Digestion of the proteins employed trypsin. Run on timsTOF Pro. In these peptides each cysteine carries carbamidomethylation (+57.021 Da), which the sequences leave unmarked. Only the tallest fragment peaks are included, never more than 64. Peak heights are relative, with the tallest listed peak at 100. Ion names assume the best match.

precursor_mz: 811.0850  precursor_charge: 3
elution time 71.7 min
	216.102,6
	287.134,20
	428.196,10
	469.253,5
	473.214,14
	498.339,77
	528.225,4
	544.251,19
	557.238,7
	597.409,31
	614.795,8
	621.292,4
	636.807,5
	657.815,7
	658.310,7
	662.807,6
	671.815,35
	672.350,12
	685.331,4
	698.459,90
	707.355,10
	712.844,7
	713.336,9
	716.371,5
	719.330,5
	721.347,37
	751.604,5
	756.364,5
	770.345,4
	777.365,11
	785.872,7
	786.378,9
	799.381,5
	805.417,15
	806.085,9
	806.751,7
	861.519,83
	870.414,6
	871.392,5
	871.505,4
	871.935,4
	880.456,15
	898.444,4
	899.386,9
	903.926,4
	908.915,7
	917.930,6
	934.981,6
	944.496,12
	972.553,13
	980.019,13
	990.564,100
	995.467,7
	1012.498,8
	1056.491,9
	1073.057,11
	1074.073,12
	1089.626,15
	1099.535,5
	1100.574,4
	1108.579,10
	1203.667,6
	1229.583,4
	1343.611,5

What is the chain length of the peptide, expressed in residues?
Residues: 21.

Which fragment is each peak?
y4: 498.339
y5 +V: 597.409
y6 +T: 698.459
y7 +Y: 861.519
y8 +E: 990.564
y9 +V: 1089.626
y10 +N: 1203.667
y15(2+): 880.456
y16(2+) +K: 944.496
y17(2+) +A: 980.019
y18(2+) +W: 1073.057
y19(2+) +A: 1108.579
b2 +TN: 216.102
b3 +A: 287.134
b4 +W: 473.214
b5 +A: 544.251
b6 +K: 672.350
b9 +PGW: 1012.498
b10 +S: 1099.535
b11(2+) +E: 614.795
b12(2+) +N: 671.815
b13(2+) +V: 721.347
b14(2+) +E: 785.872
b16(2+) +YT: 917.930
y8-H2O: 972.553
y15-NH3(2+): 871.935
b9-NH3: 995.467
b12-H2O(2+): 662.807
b13-NH3(2+): 712.844
b14-NH3(2+): 777.365
b16-H2O(2+): 908.915
parent-NH3(3+): 805.417
internal PGWS: 428.196
internal KPGW: 469.253
internal PGWSE: 557.238
b14(2+) isotope: 786.378

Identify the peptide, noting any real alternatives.
  TNAWAKPGWSENVEYTVPLIR - confident

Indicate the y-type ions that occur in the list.
y4, y5, y6, y7, y8, y9, y10, y15, y16, y17, y18 and y19.

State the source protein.
NIPSNAP domain-containing protein (EDS130_LOCUS23681, A0A814U883, Adineta ricciae), residues 232 to 252; the same sequence is also encoded elsewhere (other genes: 8).